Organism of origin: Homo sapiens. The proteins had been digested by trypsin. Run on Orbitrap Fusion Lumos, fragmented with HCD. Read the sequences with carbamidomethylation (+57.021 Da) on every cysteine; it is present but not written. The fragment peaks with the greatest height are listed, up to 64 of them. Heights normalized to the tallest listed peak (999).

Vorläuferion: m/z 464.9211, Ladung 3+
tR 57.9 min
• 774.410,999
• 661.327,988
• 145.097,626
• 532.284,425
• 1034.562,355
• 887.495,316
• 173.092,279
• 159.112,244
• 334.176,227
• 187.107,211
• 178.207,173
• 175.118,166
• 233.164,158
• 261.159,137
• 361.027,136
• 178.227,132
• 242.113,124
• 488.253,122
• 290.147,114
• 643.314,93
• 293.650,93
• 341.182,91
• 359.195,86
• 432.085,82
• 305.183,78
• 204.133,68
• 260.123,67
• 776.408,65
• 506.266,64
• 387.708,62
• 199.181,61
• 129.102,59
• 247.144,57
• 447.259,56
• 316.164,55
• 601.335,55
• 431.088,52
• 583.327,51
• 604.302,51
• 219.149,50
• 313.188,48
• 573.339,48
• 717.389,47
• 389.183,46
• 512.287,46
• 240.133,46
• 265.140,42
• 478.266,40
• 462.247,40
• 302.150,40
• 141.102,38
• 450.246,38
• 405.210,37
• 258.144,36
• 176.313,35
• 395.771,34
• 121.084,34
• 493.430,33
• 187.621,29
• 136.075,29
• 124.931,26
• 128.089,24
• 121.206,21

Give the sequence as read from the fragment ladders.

The precursor, m/z 464.9211 with charge state 3+, has neutral mass 1391.741 Da.

The y ladder begins at 19.018 (water plus a proton) and is read from the C-terminus:
y1 175.118: +156.100 = R
y2 290.147: +115.029 = D
y(n) 532.284: +242.137 = tentatively E + L/I, or K + N, order unknown
y(n) 661.327: +129.043 = E
y(n) 774.410: +113.083 = L/I
y(n) 887.495: +113.085 = L/I
y(n) 1034.562: +147.067 = F
Between the last y ion and the whole peptide (MH+): 358.19 = an unresolved gap

In the b series, reading runs from the N-terminus and begins at a proton (1.007):
b2 173.092: +172.085 = tentatively A + T, order unknown
b3 260.123: +87.031 = S
b4 359.195: +99.072 = V
b5 506.266: +147.071 = F

So far the sequence reads <gap 172.085>SVFLLE<gap 242.137>DR, with masses in place of the unread parts. Leu and Ile weigh the same, so both are written L.

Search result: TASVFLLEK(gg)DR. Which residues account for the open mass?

172.085 = TA (calculated 172.085)
242.137 = K(gg) (calculated 242.138)
The whole peptide comes to 1391.741 Da, against 1391.741 measured.

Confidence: 99%
Ion assignments:
a2: 145.097
internal SV-CO: 159.112
b2: 173.092
y1: 175.118
internal SV: 187.107
internal VF-CO: 219.149
internal FL-CO: 233.164
internal ASV-H2O: 240.133
b3-H2O: 242.113
internal VF: 247.144
internal ASV: 258.144
b3: 260.123
internal FL: 261.159
y2: 290.147
internal SVF-H2O: 316.164
internal SVF: 334.176
b4-H2O: 341.182
b4: 359.195
y5(2+): 387.708
internal ASVF: 405.210
internal SVFL: 447.259
a5: 478.266
b5-H2O: 488.253
b5: 506.266
y3: 532.284
b6-H2O: 601.335
y4-H2O: 643.314
y4: 661.327
y5: 774.410
y6: 887.495
y7: 1034.562